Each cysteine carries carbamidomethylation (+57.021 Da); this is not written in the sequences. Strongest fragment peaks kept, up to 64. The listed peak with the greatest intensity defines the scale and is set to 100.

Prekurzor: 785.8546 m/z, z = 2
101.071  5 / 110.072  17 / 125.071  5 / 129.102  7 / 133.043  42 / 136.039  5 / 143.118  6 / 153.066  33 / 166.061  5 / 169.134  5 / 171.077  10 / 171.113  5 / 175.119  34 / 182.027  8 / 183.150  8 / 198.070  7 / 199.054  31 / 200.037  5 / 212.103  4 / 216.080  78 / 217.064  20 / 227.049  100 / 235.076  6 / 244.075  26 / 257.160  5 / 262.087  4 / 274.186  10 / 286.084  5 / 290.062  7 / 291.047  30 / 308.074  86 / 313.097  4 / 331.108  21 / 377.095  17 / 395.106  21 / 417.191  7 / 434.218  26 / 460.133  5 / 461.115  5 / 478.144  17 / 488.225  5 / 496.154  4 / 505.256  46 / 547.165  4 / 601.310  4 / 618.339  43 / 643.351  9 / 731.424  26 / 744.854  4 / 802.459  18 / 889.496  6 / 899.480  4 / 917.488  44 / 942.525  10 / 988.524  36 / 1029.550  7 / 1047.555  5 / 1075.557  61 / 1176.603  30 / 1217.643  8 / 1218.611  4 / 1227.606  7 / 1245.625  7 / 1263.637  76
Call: CM(+15.99)STSAS(+27.99)ALLACVR
Estimated probability: 90%
Chemical formula: C61H107N19O23S3
Monoisotopic mass: 1569.6949 Da
Matched intensity: 62%
Cleavages seen: 12 of 13
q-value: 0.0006
Organism: Homo sapiens
Precursor neutral mass: 1569.695 Da
Residues whose order the peaks leave open: C1-M2
Peak annotations:
b2	308.074
y12	1263.637
y10	1075.557
y4	505.256
y8	917.488
y5	618.339
a1	133.043
y9	988.524
y1	175.119
y11	1176.603
y3	434.218
b2-CH4SO	244.075
y6	731.424
b3	395.106
b3-CH4SO	331.108
int M(+15.99)S-H2O	217.064
y7	802.459
b3-H2O	377.095
b4-H2O	478.144
y2	274.186
b2-H2O	290.062
y3-NH3	417.191
y12-H2O	1245.625
int M(+15.99)S	235.076
y4-NH3	488.225
y2-NH3	257.160
y5-NH3	601.310
y8-H2O	899.480
b4	496.154

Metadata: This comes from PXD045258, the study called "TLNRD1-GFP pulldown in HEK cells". Sample origin: Homo sapiens. Sample details: strain: HEK293T; material: cell lysate; genotype: transient expression of GFP-TLNRD1; treatment: GFP-TLNRD1 bait; medium: DMEM with 10% fetal bovine serum; extract: GFP-Trap pulldown. Enzyme: trypsin. Instrument: Orbitrap Fusion Lumos; fragmentation: HCD.